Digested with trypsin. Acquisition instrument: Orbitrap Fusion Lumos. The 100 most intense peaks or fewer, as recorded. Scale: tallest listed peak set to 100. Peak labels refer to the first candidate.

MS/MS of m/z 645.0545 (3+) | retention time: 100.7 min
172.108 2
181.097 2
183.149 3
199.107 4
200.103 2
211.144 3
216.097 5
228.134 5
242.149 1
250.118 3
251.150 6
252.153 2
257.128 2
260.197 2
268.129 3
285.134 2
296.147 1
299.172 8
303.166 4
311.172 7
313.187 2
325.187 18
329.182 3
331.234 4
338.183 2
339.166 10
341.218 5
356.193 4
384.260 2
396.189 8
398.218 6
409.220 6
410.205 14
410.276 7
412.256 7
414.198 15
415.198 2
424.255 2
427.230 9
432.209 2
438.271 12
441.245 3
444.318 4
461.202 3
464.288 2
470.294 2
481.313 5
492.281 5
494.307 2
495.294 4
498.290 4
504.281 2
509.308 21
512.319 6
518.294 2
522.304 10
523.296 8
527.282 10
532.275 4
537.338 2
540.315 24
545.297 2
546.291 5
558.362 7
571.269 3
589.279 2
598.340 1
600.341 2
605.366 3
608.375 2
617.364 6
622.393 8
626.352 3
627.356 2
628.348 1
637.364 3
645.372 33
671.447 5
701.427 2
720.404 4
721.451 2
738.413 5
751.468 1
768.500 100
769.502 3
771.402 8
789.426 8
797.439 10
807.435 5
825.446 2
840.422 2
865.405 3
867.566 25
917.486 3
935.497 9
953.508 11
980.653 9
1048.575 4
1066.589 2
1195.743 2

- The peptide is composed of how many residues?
  Residue count: 19.

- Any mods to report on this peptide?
  No, none to report.

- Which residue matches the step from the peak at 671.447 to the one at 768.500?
  The step is 97.053; proline (P) has residue mass 97.053 and matches it.

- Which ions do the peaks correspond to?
  260.197 [y2 +IK], 331.234 [y3 +A], 444.318 [y4 +I], 558.362 [y5 +N], 671.447 [y6 +L], 768.500 [y7 +P], 867.566 [y8 +V], 980.653 [y9 +L], 1195.743 [y11 +SQ], 200.103 [b2 +QA], 257.128 [b3 +G], 356.193 [b4 +V], 427.230 [b5 +A], 540.315 [b6 +I], 637.364 [b7 +P], 738.413 [b8 +T], 825.446 [b9 +S], 953.508 [b10 +Q], 1066.589 [b11 +L], 751.468 [y7-NH3], 338.183 [b4-H2O], 339.166 [b4-NH3], 409.220 [b5-H2O], 410.205 [b5-NH3], 522.304 [b6-H2O], 720.404 [b8-H2O], 807.435 [b9-H2O], 935.497 [b10-H2O], 1048.575 [b11-H2O], 172.108 [a2], 512.319 [a6], 181.097 [internal PT-H2O], 183.149 [internal IP-CO], 199.107 [internal PT], 211.144 [internal IP], 216.097 [internal SQ], 228.134 [internal LN], 242.149 [internal QL], 299.172 [internal NIA], 311.172 [internal SQL-H2O], 325.187 [internal PLN], 329.182 [internal SQL], 341.218 [internal QLV], 412.256 [internal LNIA], 414.198 [internal PTSQ], 424.255 [internal VPLN], 438.271 [internal QLVP], 509.308 [internal PLNIA], 527.282 [internal PTSQL], 622.393 [internal PLNIAI], 626.352 [internal PTSQLV], 415.198 [internal PTSQ M+1], 627.356 [internal PTSQLV M+1], 769.502 [y7 M+1]

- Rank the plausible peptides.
  QAGVAIPTSQLVPLNIAIK
P(correct): 99%

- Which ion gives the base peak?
  m/z 768.500 is y7: the last 7 residues (PLNIAIK), charge 1+.

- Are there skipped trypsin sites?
  None.

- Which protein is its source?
  Uncharacterized protein (g.19952, A0A1B6GMB1, Cuerna arida), residues 245 to 263; the same sequence is also encoded elsewhere (other genes: 1).

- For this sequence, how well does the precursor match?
  theoretical_mz=645.0542; error=+0.5 ppm.